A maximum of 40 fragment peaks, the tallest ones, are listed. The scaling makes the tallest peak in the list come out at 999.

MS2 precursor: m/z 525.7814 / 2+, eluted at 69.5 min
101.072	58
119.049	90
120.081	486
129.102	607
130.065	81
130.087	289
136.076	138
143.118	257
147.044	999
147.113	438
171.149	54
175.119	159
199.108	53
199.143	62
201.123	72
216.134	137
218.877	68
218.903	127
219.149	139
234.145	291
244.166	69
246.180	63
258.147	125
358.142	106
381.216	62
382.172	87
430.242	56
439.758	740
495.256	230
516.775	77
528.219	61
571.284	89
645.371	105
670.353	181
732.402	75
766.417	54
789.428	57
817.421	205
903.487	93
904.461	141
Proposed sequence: (cam)-DLREVFSK
Assignment confidence: weak, 45%
Lower-ranked matches: D(cam)LREVFSK [weak, 40%]
The doubt is over which residue is modified.
Species: Homo sapiens; Measured neutral mass: 1049.548 Da
Ion assignments for the first candidate:
120.081 imm F
129.102 y1-H2O
130.087 y1-NH3
147.113 y1
216.134 y2-H2O
234.145 y2
258.147 a2
381.216 y3
439.758 y7++
516.775 p-H2O++
571.284 b4
670.353 b5
789.428 a6
817.421 b6
904.461 b7

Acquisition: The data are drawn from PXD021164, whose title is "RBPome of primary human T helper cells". Sampled organism(s): Homo sapiens. Experimental condition: material: CD4+ T helper cells (TH0 culture); treatment: UV crosslinking; extract: oligo-dT RNA interactome capture eluate, RNase treated. enzyme=trypsin. The instrument in this experiment was Q Exactive HF; ions were fragmented by HCD.